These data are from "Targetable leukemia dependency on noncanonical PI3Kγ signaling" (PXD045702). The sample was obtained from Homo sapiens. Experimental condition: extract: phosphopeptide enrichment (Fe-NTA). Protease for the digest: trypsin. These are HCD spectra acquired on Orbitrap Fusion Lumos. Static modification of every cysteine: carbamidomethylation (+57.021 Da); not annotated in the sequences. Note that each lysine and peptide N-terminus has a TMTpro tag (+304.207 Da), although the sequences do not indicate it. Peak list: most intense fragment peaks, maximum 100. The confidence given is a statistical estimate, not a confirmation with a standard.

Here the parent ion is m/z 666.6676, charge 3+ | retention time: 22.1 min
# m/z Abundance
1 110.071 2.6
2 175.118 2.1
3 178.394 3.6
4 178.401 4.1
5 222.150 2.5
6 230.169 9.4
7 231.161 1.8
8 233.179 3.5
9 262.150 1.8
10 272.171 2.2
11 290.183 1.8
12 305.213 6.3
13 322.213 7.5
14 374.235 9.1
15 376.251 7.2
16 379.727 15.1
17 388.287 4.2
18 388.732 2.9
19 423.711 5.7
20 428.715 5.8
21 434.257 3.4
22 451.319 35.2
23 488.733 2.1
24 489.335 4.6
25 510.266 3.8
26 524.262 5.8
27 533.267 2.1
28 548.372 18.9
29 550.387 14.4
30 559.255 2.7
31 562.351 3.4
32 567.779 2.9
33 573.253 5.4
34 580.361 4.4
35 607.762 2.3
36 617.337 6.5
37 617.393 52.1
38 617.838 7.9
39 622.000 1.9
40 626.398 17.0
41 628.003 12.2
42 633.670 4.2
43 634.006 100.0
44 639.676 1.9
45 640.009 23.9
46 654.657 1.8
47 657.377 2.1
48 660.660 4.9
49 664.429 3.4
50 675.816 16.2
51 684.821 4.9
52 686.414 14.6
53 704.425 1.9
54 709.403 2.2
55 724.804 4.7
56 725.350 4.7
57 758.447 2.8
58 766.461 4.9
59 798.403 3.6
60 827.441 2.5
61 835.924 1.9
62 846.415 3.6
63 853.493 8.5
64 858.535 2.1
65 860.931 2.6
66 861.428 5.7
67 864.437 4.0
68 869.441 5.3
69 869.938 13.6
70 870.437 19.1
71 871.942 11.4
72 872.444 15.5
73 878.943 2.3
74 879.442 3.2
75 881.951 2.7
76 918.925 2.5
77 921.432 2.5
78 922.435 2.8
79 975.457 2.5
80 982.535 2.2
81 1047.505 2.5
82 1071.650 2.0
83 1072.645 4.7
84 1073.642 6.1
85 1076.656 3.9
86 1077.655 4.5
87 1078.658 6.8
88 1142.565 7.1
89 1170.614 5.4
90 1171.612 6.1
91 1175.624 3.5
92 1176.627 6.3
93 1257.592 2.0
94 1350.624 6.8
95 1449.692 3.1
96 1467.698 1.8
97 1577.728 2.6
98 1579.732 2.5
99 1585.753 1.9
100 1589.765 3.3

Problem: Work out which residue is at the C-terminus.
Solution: Lysine (K)

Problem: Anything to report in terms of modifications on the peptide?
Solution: Yes, the peptide is modified: phosphorylation on S3.

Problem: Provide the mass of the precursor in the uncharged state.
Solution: 1996.981 Da, found by subtracting 1.00728 from the m/z and multiplying the difference by 3.

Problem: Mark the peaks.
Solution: 451.319 y1 +K; 550.387 y2 +V; 766.461 y4 +TD; 853.493 y5 +S; 982.535 y6 +E; 1142.565 y7 +C; 1257.592 y8 +D; 231.161 b1++ +R; 428.715 b4++ +LS[Phospho]D; 573.253 b6++ +CE; 724.804 b9++ +STD; 322.213 b3-H3PO4++; 758.447 b4-H3PO4; 379.727 b4-H3PO4++; 524.262 b6-H3PO4++; 567.779 b7-H3PO4++; 607.762 b7-H2O++; 1350.624 b9-H3PO4; 675.816 b9-H3PO4++; 1449.692 b10-H3PO4; 725.350 b10-H3PO4++; 634.006 precursor-H3PO4+++; 660.660 precursor-H2O+++; 305.213 whole tag

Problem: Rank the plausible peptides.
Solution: RLS[Phospho]DCESTDVK (prob. 0.99)

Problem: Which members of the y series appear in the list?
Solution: y1, y2, y4, y5, y6, y7 and y8.

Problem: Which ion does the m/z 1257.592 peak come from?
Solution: The ion y8 gives the peak at m/z 1257.592; it corresponds to the last 8 residues (DCESTDVK), charge 1+.

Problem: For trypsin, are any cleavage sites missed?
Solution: 1: after R1.

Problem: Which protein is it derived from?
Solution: Probable helicase senataxin (SETX, Q7Z333), residues 1364 to 1374.